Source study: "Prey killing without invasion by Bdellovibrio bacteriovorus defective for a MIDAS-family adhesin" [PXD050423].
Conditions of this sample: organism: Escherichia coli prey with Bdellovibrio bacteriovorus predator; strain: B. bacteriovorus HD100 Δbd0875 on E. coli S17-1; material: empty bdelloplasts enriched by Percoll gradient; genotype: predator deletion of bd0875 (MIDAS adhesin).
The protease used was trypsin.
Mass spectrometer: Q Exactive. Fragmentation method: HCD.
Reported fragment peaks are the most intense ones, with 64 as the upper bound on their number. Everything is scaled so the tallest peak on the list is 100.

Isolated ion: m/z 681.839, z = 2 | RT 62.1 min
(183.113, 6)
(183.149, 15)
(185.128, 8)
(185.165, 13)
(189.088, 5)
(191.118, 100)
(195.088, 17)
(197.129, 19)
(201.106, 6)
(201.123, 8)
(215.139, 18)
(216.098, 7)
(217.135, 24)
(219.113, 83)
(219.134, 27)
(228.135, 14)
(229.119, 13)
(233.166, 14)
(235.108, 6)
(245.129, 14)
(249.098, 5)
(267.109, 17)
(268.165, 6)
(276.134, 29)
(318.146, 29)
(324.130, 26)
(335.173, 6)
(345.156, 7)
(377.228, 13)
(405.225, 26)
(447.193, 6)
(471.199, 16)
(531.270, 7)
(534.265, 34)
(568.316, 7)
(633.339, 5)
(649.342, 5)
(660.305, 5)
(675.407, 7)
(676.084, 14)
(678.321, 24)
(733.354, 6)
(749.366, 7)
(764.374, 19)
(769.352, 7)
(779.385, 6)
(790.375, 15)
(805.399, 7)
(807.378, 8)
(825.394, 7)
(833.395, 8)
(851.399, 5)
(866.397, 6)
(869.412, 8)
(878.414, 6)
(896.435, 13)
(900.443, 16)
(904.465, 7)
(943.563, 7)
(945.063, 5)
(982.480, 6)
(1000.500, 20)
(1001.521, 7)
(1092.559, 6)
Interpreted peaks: 191.118 a2, 201.106 b2-H2O, 201.123 y2-H2O, 216.098 internal AGS, 219.113 b2, 219.134 y2, 268.165 internal PLG, 276.134 b3, 324.130 internal GHE, 345.156 b4-H2O, 405.225 internal PLGH, 471.199 internal GHEF, 534.265 internal PLGHE, 733.354 y6, 749.366 b8-H2O, 790.375 y7, 878.414 b9-H2O, 896.435 b9, 1000.500 y9
Shortlist:
  FAGSPLGHEFTSL: confident, 99%
Modifications: none | Calculated monoisotopic mass: 1361.6616 Da | Bond coverage: 7 of 12 | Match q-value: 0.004 | Observed mass: 1361.663 Da | Stretches of unproven order: F1-A2, P5-L6, H8-E9, F10-T11, S12-L13